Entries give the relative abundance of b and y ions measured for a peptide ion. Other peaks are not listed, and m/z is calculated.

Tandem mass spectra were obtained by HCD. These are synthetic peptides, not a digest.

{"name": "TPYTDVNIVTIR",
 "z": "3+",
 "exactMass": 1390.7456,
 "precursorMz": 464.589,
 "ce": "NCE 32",
 "masses": [175.1190,195.1290,199.1077,244.6632,288.2030,362.1711,389.2507,463.2187,488.3191,578.2457,597.3299,601.4032,677.3141,715.4461,791.3570,904.4411,1030.5891],
 "heights": [33,5,6,5,12,17,100,4,98,43,1,17,23,7,28,6,2],
 "ion": ["y1","y3++","b2","y4++","y2","b3","y3","b4","y4","b5","y10++","y5","b6","y6","b7","b8","y9"]}

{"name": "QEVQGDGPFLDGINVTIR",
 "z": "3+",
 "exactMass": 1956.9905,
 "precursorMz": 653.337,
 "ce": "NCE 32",
 "masses": [175.1190,258.1085,288.2030,357.1768,389.2507,444.2509,485.2354,488.3191,602.3621,622.8535,657.2839,714.3053,715.4461,737.3884,772.4676,887.4945,958.4265,1000.5786,1071.5105,1147.6470],
 "heights": [63,48,3,71,36,11,17,27,100,5,4,34,16,4,53,88,35,18,10,10],
 "ion": ["y1","b2","y2","b3","y3","y8++","b4","y4","y5","y11++","b6","b7","y6","y14++","y7","y8","b9","y9","b10","y10"]}

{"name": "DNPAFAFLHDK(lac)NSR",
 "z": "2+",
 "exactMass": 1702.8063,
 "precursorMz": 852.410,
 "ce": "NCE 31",
 "masses": [175.1190,230.0771,262.1510,327.1299,398.1670,471.2436,544.7778,545.2354,576.3100,580.2964,616.2725,653.8306,691.3369,737.8755,763.3409,794.8970,828.3959,941.4799,1013.4839,1088.5483,1128.5109,1159.5854,1306.6538,1377.6909,1474.7438],
 "heights": [100,29,18,39,29,12,2,17,17,19,6,16,27,30,11,11,45,42,3,25,2,31,20,4,6],
 "ion": ["y1","b2","y2","b3","b4","y7++","y8++","b5","y4","y9++","b6","y10++","y5","y12++","b7","y13++","y6","y7","b9","y8","b10","y9","y10","y11","y12"]}

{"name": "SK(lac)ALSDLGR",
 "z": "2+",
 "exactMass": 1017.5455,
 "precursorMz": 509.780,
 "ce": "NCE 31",
 "masses": [175.1190,232.1404,288.1554,345.2245,359.1925,394.2134,460.2514,466.2640,472.2766,547.2834,660.3675,674.3356,731.4046,844.4411],
 "heights": [42,6,45,15,34,3,9,1,5,28,35,1,100,1],
 "ion": ["y1","y2","b2","y3","b3","b7++","y4","y8++","b4","y5","y6","b6","y7","b8"]}

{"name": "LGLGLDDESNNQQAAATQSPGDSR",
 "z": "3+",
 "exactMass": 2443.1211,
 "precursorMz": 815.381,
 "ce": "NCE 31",
 "masses": [171.1128,175.1190,262.1510,266.1297,284.1969,341.2183,377.1779,434.1994,454.3024,531.2521,569.3293,618.2842,684.3563,746.3428,813.3989,847.3904,900.4309,918.4276,989.4647,1014.4738,1060.5018,1128.5167,1188.5603,1256.5753,1597.7452],
 "heights": [25,46,90,15,8,30,7,1,26,100,13,91,24,37,7,57,22,70,50,8,45,29,8,15,3],
 "ion": ["b2","y1","y2","y5++","b3","b4","y3","y4","b5","y5","b6","y6","b7","y7","b8","y8","b9","y9","y10","b10","y11","b11","y12","b12","b16"]}

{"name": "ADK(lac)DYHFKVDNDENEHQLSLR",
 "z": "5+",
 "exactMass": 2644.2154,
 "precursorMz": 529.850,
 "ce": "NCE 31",
 "masses": [175.1190,187.0713,188.1212,268.1171,288.2030,308.6925,375.2350,377.2219,387.1874,401.6719,441.7432,452.2164,469.2176,475.2061,488.3191,498.7647,502.2144,507.5599,523.5815,539.2536,550.5741,563.2860,566.2798,588.5884,588.7878,615.3026,616.3777,620.7994,631.6026,646.3013,660.9890,665.2777,677.2889,677.8209,703.3228,715.3434,719.9751,735.3344,753.4366,753.6857,757.6698,760.8362,784.8686,802.3366,820.3911,824.3752,825.3575,848.9161,882.3790,882.4792,922.4503,946.9003,949.4050,996.5221,1015.4297,1077.5000,1136.0011,1176.5684,1240.5917,1354.6345,1469.6615],
 "heights": [37,51,1,1,11,3,54,52,23,3,12,1,4,3,100,47,36,7,2,9,1,34,15,1,4,42,71,29,1,23,26,4,5,32,7,21,4,42,22,41,1,4,19,4,3,17,2,9,5,5,12,3,2,2,1,1,1,1,1,1,1],
 "ion": ["y1","b2","y3++","b6+++","y2","y5++","y3","y6++","b3","b6++","y7++","y11+++","b11+++","b7++","y4","y8++","b4","b12+++","y13+++","b8++","b13+++","y9++","y14+++","b14+++","b9++","y15+++","y5","y10++","b15+++","b10++","y16+++","b5","b16+++","y11++","b11++","y17+++","b17+++","y12++","y6","y18+++","b18+++","b12++","y13++","b6","y19+++","b20+++","b13++","y14++","b14++","y7","y15++","b15++","b7","y8","b16++","b8","b18++","b9","y10","y11","y12"]}

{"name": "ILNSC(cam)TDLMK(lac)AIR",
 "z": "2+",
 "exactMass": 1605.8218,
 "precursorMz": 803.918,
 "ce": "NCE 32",
 "masses": [175.1190,227.1754,288.2030,341.2183,359.2401,402.2440,428.2504,559.3562,590.2966,633.8127,689.3287,690.3967,690.8341,716.8624,918.5077,1019.5554,1048.4802,1179.5861,1432.7174],
 "heights": [100,73,50,51,46,9,14,33,4,4,10,34,62,7,53,81,2,11,2],
 "ion": ["y1","b2","y2","b3","y3","y6++","b4","y4","y9++","y10++","b6","y5","y11++","b12++","y7","y8","b9","y9","b12"]}

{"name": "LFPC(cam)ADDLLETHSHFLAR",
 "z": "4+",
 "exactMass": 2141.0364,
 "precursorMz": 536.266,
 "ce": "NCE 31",
 "masses": [175.1190,246.1561,261.1598,289.8243,322.1874,358.2125,359.2401,404.2158,434.2328,441.9105,480.2528,484.7567,549.2780,595.6177,605.8200,627.9686,643.3674,662.3621,706.8294,719.8755,730.3995,777.3890,812.9075,867.4584,892.9229,932.4182,968.5061,1097.5487,1210.6327],
 "heights": [100,20,52,18,27,23,19,22,27,7,38,38,91,25,66,48,37,13,5,10,63,83,17,22,48,6,9,9,12],
 "ion": ["y1","y2","b2","y7+++","y5++","b3","y3","y10+++","y7++","y11+++","y12+++","y8++","y9++","y15+++","y10++","y16+++","y5","y11++","b12++","y12++","y6","y13++","y14++","y7","y15++","b8","y8","y9","y10"]}

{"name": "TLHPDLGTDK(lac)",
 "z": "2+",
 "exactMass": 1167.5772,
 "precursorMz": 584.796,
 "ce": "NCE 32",
 "masses": [110.0706,215.1390,219.1339,334.1609,352.1979,409.2005,435.2086,475.7325,477.7300,492.2300,534.2720,564.2776,605.3141,677.3617,720.3410,817.3938,835.4308,950.4578,954.4527],
 "heights": [100,5,1,7,49,2,4,1,42,3,1,6,18,1,3,62,1,3,12],
 "ion": ["immonium H","b2","y1","y2","b3","y7++","y3","b9++","y8++","y4","y9++","b5","y5","b6","y6","y7","b8","b9","y8"]}

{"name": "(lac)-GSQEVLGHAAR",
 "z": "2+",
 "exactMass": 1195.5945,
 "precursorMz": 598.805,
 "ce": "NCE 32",
 "masses": [130.0499,175.1190,217.0819,246.1561,256.1404,312.6824,317.1932,345.1405,362.2166,426.7379,474.1831,476.2302,490.7672,511.2736,511.7487,534.2833,573.2515,624.3576,686.3356,723.4260,743.3570,852.4686,880.4159,951.4531,980.5272,1022.4902,1067.5592],
 "heights": [9,29,15,15,2,10,22,36,13,7,79,3,4,94,1,8,17,100,2,59,1,42,2,3,6,3,1],
 "ion": ["b1","y1","b2","y2","y5++","y6++","y3","b3","y7++","y8++","b4","b9++","y9++","y5","b10++","y10++","b5","y6","b6","y7","b7","y8","b8","b9","y9","b10","y10"]}